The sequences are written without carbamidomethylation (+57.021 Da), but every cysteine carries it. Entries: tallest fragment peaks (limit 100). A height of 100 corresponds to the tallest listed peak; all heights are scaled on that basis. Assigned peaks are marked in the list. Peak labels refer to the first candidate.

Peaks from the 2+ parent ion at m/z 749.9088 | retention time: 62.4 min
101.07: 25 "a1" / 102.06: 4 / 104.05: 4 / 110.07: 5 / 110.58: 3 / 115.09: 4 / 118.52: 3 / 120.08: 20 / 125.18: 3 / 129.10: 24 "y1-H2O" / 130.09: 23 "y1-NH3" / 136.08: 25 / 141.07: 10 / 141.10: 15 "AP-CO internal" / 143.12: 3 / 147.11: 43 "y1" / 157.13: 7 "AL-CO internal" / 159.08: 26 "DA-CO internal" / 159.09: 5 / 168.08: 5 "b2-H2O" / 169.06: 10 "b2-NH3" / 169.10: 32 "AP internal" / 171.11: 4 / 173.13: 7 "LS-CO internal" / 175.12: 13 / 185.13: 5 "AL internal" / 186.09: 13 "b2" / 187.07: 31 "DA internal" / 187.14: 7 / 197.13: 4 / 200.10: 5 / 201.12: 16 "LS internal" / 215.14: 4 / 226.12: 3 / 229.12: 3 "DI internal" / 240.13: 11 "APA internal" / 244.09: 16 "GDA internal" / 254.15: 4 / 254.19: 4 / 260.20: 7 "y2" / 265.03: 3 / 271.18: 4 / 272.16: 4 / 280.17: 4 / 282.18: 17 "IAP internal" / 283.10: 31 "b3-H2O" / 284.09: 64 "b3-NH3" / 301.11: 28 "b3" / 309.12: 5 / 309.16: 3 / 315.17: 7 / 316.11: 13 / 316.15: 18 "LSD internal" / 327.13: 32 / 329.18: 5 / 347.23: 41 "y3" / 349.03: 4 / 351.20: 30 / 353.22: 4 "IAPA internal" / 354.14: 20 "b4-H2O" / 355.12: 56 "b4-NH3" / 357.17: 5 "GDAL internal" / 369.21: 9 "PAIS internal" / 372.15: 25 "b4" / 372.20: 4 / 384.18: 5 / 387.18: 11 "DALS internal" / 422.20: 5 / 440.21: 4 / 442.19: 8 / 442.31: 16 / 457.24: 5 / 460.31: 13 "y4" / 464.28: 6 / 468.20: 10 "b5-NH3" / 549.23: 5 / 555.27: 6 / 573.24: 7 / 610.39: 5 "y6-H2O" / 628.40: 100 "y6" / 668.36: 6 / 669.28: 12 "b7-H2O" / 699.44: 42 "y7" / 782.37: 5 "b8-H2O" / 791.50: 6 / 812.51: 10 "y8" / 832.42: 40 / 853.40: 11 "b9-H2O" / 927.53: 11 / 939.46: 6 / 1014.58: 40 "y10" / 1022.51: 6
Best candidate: QGDALSDIAPAISIK
Confidence: 0.99
PTMs: none | Formula: C65H111N17O23 | Calculated mass: 1497.8039 Da | Error: -0.6 ppm | Cleavages seen: 11 of 14 | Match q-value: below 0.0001 | Precursor neutral mass: 1497.803 Da | Order not shown by the fragments: Q1-G2, S6-D7, P10-A11

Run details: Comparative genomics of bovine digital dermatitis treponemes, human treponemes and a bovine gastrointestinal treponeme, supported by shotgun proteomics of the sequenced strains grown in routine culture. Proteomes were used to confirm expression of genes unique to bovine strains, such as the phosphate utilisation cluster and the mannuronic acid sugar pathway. Experimental condition: material: cell pellet. Proteins were digested with trypsin. The spectra were recorded on Q Exactive.